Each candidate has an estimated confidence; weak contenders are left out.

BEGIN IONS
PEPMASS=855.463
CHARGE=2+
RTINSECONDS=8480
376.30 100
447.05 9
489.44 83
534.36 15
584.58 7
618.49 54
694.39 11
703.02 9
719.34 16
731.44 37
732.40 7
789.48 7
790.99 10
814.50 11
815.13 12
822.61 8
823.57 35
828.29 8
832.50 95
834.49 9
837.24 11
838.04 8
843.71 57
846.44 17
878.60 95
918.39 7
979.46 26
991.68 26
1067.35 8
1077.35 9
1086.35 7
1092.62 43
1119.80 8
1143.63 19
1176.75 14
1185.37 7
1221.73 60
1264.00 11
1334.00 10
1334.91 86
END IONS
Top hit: (ac)-STSESGQIFLELK(tmt)
Estimated confidence: very strong
Other contenders: none in contention
Molecular formula: C73[13C]4H125N16[15N]O26 | Calculated monoisotopic mass: 1708.9086 Da | Backbone bonds with an ion: 10 of 12 | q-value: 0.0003 | Source protein: DUF541 domain-containing protein (PAPYR_2589, A0ABQ8UTR7) | Protein positions: 2-14 | Measured neutral mass: 1708.911 Da
Fragment ions: 376.30 = y1; 489.44 = y2; 534.36 = b5; 618.49 = y3; 719.34 = b7; 731.44 = y4; 732.40 = y4+i; 790.99 = y12^2; 814.50 = b8-H2O; 832.50 = b8; 846.44 = prec-H2O^2; 878.60 = y5; 979.46 = b9; 991.68 = y6; 1092.62 = b10; 1119.80 = y7; 1176.75 = y8; 1221.73 = b11; 1264.00 = y9; 1334.91 = b12

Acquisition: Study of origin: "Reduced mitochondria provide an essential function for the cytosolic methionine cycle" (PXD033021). Species of origin: Paratrimastix pyriformis. The digestion used trypsin. Instrument and fragmentation method: Orbitrap Fusion, CID. Fragment masses are of low resolution, good to about 0.5 m/z.